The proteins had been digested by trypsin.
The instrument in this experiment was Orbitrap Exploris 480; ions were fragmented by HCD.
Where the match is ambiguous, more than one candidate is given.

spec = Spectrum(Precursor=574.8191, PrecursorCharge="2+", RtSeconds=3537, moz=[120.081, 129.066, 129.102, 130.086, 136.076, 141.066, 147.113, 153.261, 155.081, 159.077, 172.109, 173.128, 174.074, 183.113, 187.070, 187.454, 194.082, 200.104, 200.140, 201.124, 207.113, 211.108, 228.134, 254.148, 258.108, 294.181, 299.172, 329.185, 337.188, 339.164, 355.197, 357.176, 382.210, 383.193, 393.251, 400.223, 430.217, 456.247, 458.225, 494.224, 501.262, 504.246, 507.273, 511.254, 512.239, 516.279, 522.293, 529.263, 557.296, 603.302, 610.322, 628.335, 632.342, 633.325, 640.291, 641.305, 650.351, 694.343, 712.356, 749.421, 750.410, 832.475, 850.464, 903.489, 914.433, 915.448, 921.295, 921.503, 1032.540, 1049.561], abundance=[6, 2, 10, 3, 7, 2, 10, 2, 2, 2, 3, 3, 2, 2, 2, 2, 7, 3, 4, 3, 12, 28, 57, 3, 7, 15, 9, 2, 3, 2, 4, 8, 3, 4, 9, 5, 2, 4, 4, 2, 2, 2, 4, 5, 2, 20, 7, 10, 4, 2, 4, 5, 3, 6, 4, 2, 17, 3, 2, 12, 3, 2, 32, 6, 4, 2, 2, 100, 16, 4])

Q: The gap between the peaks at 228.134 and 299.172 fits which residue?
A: It works out to 71.038, which fits alanine (A) (residue mass 71.037).

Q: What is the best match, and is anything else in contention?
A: VQATVQEVFK (prob. 0.99)

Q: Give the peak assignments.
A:
  120.081 imm(F)
  129.102 y(1)-H2O+
  130.086 y(1)-NH3+
  147.113 y(1)+
  172.109 int QA-CO
  173.128 int TV-CO
  183.113 int TV-H2O
  200.104 int QA
  200.140 a(2)+
  201.124 int TV
  211.108 b(2)-NH3+
  228.134 b(2)+
  258.108 int QE
  294.181 y(2)+
  299.172 b(3)+
  329.185 int TVQ
  339.164 int VQE-H2O
  357.176 int VQE
  382.210 b(4)-H2O+
  383.193 b(4)-NH3+
  393.251 y(3)+
  400.223 b(4)+
  456.247 int VQEV
  458.225 int TVQE
  504.246 int QEVF
  516.279 y(9)-H2O++
  522.293 y(4)+
  610.322 b(6)-NH3+
  632.342 y(5)-H2O+
  633.325 y(5)-NH3+
  650.351 y(5)+
  749.421 y(6)+
  850.464 y(7)+
  903.489 y(8)-H2O+
  921.503 y(8)+
  1032.540 y(9)-NH3+
  1049.561 y(9)+

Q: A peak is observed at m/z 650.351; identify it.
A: The m/z 650.351 peak is y(5)+, meaning the last 5 residues (QEVFK), charge 1+.

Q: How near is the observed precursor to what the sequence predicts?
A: The error is -0.1 ppm, given a calculated m/z of 574.8191.